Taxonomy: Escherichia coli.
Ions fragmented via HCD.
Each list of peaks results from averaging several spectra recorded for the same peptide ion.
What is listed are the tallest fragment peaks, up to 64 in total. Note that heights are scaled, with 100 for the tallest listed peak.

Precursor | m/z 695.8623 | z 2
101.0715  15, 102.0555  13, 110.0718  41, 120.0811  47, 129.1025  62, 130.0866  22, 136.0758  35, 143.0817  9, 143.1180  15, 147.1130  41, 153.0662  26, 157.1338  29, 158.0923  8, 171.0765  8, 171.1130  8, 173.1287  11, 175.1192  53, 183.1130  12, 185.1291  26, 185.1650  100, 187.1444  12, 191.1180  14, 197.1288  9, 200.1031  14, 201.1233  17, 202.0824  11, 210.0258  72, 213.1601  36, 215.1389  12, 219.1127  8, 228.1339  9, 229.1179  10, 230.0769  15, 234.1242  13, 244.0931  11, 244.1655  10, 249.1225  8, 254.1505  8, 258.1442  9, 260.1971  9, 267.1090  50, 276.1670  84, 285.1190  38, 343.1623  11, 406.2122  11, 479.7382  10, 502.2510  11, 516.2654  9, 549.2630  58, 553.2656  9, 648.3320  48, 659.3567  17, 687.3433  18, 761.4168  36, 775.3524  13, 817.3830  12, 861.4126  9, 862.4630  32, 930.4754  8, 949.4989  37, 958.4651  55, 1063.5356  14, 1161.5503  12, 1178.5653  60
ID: VLN[Deamidated]NSTLVSADTR (90%); or VLNN[Deamidated]STLVSADTR (5%)
Modifications: deamidation on N3 | Calculated monoisotopic mass: 1389.7100 Da | Source protein: HTH-type transcriptional regulator GalS (galS, P25748) | Location: 21-33 | Species: Escherichia coli | Stretches of unproven order: V1-L2, S9-D11
Fragment matches, taking the likeliest candidate: {"175.12": "y_1 +R", "276.17": "y_2 +T", "549.26": "y_5 +SAD", "648.33": "y_6 +V", "761.42": "y_7 +L", "862.46": "y_8 +T", "949.50": "y_9 +S", "1063.54": "y_10 +N", "1178.57": "y_11 +N[Deamidated]", "213.16": "b_2 +VL", "158.09": "y_1-NH3", "1161.55": "y_11-NH3", "185.17": "a_2", "687.34": "precursor-NH3(2+)", "258.14": "int VSA", "343.16": "int LN[Deamidated]N"}